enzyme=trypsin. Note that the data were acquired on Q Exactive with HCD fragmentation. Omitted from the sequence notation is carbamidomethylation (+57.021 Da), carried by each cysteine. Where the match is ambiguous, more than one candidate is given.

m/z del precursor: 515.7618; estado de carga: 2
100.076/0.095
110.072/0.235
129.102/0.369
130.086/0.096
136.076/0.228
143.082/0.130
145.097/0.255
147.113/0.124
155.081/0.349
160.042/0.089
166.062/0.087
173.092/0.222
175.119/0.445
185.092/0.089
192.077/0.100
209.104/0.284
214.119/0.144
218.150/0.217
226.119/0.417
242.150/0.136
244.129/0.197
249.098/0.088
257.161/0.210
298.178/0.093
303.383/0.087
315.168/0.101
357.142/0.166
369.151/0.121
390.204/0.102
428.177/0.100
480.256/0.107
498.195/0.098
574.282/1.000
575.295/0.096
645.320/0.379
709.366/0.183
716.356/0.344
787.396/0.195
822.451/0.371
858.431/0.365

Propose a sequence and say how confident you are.
* ATAAAAPSGDAK (99%)

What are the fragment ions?
ion	m/z
y6	574.282
b3-H2O	226.119
y7	645.320
y1-H2O	129.102
y10	858.431
b2-H2O	155.081
y8	716.356
a2	145.097
b2	173.092
y2	218.150
b3	244.129
y9	787.396
internal PSGD	357.142
internal AAA	214.119
internal AA	143.082
y1	147.113
b4	315.168
internal PSGDA	428.177
y1-NH3	130.086
internal PS	185.092

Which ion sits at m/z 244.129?
The signal at m/z 244.129 is annotated b3: the first 3 residues (ATA), charge 1+.